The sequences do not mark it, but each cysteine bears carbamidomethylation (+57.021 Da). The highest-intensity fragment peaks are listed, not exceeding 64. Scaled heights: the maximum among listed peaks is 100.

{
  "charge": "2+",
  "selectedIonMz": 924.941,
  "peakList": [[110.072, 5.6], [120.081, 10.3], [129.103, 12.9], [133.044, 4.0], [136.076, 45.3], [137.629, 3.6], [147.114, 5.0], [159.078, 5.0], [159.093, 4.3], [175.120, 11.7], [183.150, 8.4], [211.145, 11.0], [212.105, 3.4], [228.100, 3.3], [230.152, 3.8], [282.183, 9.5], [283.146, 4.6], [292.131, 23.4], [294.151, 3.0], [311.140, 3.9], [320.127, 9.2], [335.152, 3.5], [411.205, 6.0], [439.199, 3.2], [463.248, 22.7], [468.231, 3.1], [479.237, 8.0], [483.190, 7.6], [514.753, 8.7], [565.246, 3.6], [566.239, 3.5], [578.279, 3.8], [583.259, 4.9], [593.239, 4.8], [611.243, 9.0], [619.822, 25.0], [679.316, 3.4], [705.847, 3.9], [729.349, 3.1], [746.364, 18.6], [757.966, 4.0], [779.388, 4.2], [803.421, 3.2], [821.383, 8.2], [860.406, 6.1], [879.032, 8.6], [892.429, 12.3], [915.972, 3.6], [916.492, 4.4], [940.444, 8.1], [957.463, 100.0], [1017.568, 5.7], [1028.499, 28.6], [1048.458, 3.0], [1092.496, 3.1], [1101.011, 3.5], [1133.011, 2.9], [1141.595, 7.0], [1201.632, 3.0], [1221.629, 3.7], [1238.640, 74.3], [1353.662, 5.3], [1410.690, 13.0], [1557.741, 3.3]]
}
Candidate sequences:
1. AGYFGDPLAPNPADKCR - very strong
Modified residues: only the fixed ones | Calculated mass: 1847.8625 Da | Explained intensity: 82% | Organism: Homo sapiens | Order taken from the database: A1-Y3, P12-A13
Annotation: {"120.08": "immonium F", "133.04": "immonium C(cam)", "136.08": "immonium Y", "175.12": "y1+", "183.15": "int(PL-CO)", "211.15": "int(PL)", "212.11": "int(PN)", "282.18": "int(PLA)", "283.15": "int(YF-CO)", "292.13": "b3+", "311.14": "int(YF)", "320.13": "int(FGD)", "335.15": "y2+", "411.21": "a4+", "439.20": "b4+", "463.25": "y3+", "479.24": "y8++", "483.19": "int(YFGD)", "514.75": "y9++", "578.28": "y4+", "593.24": "b6-H2O+", "611.24": "b6+", "619.82": "y11++", "705.85": "y13++", "746.36": "y6+", "779.39": "y14++", "821.38": "b8+", "860.41": "y7+", "892.43": "b9+", "940.44": "y8-NH3+", "957.46": "y8+", "1028.50": "y9+", "1141.60": "y10+", "1238.64": "y11+", "1353.66": "y12+", "1410.69": "y13+", "1557.74": "y14+"}

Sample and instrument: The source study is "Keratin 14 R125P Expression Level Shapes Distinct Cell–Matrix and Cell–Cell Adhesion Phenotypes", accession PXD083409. The analysed material came from Homo sapiens. Sample conditions: material: integrin adhesion complexes from keratinocytes; time: 72 h culture; extract: DTBP-crosslinked integrin adhesion complex isolation, in-gel trypsin digestion. Digested with trypsin. The mass spectrometer was Q Exactive HF.